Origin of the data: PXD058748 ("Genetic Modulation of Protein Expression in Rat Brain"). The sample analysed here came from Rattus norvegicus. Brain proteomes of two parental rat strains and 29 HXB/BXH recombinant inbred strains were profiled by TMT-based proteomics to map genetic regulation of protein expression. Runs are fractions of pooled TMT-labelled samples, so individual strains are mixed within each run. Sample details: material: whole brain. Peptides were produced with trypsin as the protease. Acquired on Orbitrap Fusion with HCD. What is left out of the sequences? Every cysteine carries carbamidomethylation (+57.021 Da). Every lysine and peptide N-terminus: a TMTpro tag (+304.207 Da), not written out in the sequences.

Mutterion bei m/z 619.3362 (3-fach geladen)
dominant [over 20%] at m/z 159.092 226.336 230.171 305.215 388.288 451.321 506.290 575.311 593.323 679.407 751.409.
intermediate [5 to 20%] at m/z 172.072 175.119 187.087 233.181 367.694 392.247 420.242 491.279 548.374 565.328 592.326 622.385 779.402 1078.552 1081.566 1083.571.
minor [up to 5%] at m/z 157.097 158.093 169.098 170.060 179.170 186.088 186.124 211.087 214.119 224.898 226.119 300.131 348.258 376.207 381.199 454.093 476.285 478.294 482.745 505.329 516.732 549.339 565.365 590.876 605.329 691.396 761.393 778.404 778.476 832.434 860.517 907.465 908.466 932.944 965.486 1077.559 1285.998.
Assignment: SNSWQGNVGGNK
Conf.: 99%
Modified residues: only the fixed ones; Chemical formula: C67[13C]14H128N20[15N]4O25; Calculated mass: 1854.9834 Da; Mass error: +1.8 ppm; Explained intensity: 63%; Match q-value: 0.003
Marked peaks:
- internal VG, 157.10
- internal QG-CO, 158.09
- immonium W, 159.09
- internal GN, 172.07
- internal QG, 186.09
- internal NV-CO, 186.12
- internal NV, 214.12
- internal QGN, 300.13
- intact tag, 305.22
- b1, 392.25
- y1, 451.32
- a2, 478.29
- b2, 506.29
- a3, 565.33
- y2, 565.37
- b3-H2O, 575.31
- b3, 593.32
- y3, 622.39
- y4, 679.41
- a4, 751.41
- b4-H2O, 761.39
- y5, 778.48
- b4, 779.40
- b5, 907.47
- b5 iso1, 908.47